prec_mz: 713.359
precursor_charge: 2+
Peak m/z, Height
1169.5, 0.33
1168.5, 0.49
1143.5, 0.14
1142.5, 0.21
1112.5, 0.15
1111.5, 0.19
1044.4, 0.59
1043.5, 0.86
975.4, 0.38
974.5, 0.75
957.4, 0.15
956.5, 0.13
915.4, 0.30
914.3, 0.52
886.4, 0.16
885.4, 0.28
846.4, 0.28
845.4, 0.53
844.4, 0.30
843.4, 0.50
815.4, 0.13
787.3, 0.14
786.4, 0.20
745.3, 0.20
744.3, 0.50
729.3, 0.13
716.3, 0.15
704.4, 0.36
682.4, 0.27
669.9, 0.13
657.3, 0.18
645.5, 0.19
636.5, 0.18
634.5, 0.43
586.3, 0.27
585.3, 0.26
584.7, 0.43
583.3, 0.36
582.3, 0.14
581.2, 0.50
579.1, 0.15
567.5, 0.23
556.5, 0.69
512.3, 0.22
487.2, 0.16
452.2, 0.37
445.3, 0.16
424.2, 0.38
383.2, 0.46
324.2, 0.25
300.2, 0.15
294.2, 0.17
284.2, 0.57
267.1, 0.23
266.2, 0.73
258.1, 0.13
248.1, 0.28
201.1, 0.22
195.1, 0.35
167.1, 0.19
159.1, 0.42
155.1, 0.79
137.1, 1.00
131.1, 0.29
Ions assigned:
a2 131.1
y1-H2O 137.1
y1 155.1
b2 159.1
b3 258.1
y2 284.2
y3 383.2
a5 424.2
b5 452.2
y4 512.3
y9^2 556.5
b6 581.2
b6 13C 582.3
y5 583.3
y10^2 584.7
y11^2 634.5
b12^2 636.5
y12^2 669.9
y6 682.4
p-H2O^2 704.4
a7 716.3
b7 744.3
b7 13C 745.3
a8 815.4
b8 843.4
b8 13C 844.4
y7 845.4
y7 13C 846.4
b9 914.3
b9 13C 915.4
y8-H2O 956.5
y8 974.5
y8 13C 975.4
b10 1043.5
b10 13C 1044.4
y9 1111.5
y9 13C 1112.5
b11 1142.5
b11 13C 1143.5
y10 1168.5
y10 13C 1169.5
Peptide: SAVGHEYVAEVEK(+8.01) (prob. 99%)
PTMs: a heavy SILAC label on K13; Chemical formula: C56[13C]6H96N14[15N]2O22; Monoisotopic mass: 1424.7027 Da; Share of listed intensity explained: 75%; Cleavages seen: 12 of 12; Order not shown by the fragments: none

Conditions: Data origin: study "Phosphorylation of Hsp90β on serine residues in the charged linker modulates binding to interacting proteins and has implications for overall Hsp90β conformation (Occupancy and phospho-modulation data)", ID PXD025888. The sample under study is from Homo sapiens. Acquisition instrument: Orbitrap Fusion. The fragment scans are low resolution (about ±0.5 m/z).